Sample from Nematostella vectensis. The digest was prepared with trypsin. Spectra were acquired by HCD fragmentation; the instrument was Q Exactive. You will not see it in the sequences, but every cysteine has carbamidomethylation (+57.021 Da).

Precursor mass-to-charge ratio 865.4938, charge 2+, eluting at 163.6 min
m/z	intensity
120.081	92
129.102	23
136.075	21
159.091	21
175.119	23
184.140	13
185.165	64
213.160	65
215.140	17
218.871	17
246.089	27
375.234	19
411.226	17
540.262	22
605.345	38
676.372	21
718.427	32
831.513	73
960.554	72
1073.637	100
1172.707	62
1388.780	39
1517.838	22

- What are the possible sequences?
  * LVESEVLEILMVLSR, probability 99%

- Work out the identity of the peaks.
  - 175.119: y1
- 185.165: a2
- 213.160: b2
- 375.234: y3
- 411.226: b4-H2O
- 540.262: b5-H2O
- 605.345: y5
- 718.427: y6
- 831.513: y7
- 960.554: y8
- 1073.637: y9
- 1172.707: y10
- 1388.780: y12